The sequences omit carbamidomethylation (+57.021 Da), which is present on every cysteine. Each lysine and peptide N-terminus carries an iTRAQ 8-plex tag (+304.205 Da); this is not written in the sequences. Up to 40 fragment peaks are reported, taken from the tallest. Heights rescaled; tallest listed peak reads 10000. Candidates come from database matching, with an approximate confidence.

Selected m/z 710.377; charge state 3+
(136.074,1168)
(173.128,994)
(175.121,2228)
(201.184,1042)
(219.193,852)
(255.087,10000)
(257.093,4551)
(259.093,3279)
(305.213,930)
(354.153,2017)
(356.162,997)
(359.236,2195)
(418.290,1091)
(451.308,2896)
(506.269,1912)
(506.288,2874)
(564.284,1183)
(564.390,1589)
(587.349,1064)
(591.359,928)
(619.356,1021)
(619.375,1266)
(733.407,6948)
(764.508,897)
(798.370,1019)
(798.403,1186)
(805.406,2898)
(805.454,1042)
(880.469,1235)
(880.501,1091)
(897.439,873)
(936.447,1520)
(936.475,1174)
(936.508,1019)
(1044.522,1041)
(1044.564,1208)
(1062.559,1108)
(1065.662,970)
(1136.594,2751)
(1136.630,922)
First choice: SNINFLSLSDFLDLAR (99%)
Molecular formula: C89[13C]7H153N24[15N]O29
Calculated mass: 2128.1471 Da
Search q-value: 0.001
Matched peaks:
(136.074,1168) <?>
(173.128,994) <?>
(175.121,2228) <y1>
(201.184,1042) <?>
(219.193,852) <?>
(255.087,10000) <?>
(257.093,4551) <?>
(259.093,3279) <?>
(305.213,930) <tag ion>
(354.153,2017) <?>
(356.162,997) <?>
(359.236,2195) <y3>
(418.290,1091) <?>
(451.308,2896) <?>
(506.269,1912) <?>
(506.288,2874) <b2>
(564.284,1183) <?>
(564.390,1589) <?>
(587.349,1064) <y5>
(591.359,928) <?>
(619.356,1021) <?>
(619.375,1266) <b3>
(733.407,6948) <b4>
(764.508,897) <?>
(798.370,1019) <?>
(798.403,1186) <?>
(805.406,2898) <?>
(805.454,1042) <?>
(880.469,1235) <b5>
(880.501,1091) <?>
(897.439,873) <?>
(936.447,1520) <?>
(936.475,1174) <y8>
(936.508,1019) <?>
(1044.522,1041) <?>
(1044.564,1208) <?>
(1062.559,1108) <?>
(1065.662,970) <?>
(1136.594,2751) <y10>
(1136.630,922) <?>

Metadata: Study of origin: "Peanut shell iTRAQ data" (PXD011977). The biological source of the sample is Arachis hypogaea. Recorded for this sample: run type: fraction series; material: shell; extract: high-pH reversed-phase peptide fraction; itraq channels: mixed treatment conditions. Digestion: trypsin. Spectra were acquired on TripleTOF 5600.